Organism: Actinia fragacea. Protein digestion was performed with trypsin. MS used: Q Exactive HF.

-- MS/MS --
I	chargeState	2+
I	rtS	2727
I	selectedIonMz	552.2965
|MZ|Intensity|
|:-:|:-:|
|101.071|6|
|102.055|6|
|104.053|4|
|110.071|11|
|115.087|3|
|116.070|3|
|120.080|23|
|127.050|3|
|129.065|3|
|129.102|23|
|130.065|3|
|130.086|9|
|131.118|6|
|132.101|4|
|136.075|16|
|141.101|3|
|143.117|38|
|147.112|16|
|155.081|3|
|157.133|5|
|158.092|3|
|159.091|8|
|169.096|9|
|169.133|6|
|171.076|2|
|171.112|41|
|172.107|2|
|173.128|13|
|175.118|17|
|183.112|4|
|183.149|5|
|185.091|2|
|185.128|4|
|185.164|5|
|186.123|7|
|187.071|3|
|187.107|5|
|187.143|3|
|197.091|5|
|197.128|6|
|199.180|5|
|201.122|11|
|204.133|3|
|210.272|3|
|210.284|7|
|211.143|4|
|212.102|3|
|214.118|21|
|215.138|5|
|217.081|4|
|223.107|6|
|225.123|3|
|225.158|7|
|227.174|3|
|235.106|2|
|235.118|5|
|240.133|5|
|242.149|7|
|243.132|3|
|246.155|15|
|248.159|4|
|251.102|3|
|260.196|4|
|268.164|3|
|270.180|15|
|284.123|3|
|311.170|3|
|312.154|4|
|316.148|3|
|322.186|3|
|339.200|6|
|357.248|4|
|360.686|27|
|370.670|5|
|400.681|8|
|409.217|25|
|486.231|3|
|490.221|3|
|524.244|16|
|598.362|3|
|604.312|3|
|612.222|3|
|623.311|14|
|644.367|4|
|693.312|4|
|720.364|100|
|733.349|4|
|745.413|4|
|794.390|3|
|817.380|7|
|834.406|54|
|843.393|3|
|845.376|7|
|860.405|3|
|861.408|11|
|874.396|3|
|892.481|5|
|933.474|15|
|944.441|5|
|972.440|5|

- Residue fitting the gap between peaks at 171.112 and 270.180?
  Peak-to-peak difference 99.068; matches valine (V), residue mass 99.068.

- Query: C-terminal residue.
  R = arginine.

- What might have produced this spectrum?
    GLVNPVDSFR, secure

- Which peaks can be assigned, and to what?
  120.080: Imm-F | 143.117: a2 | 158.092: y1-NH3 | 169.133: internal PV-CO | 171.112: b2 | 175.118: y1 | 186.123: internal VN-CO | 197.128: internal PV | 212.102: internal NP | 214.118: internal VN | 235.106: internal SF | 270.180: b3 | 311.170: internal VNP | 312.154: internal PVD | 322.186: y2 | 360.686: y6++ | 409.217: y3 | 524.244: y4 | 623.311: y5 | 720.364: y6 | 817.380: y7-NH3 | 834.406: y7 | 933.474: y8

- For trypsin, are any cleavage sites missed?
  Missed sites: 0.

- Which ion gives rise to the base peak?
  For m/z 720.364, the assignment is y6: the last 6 residues (PVDSFR), charge 1+.

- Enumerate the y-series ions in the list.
  y1, y2, y3, y4, y5, y6, y7 and y8.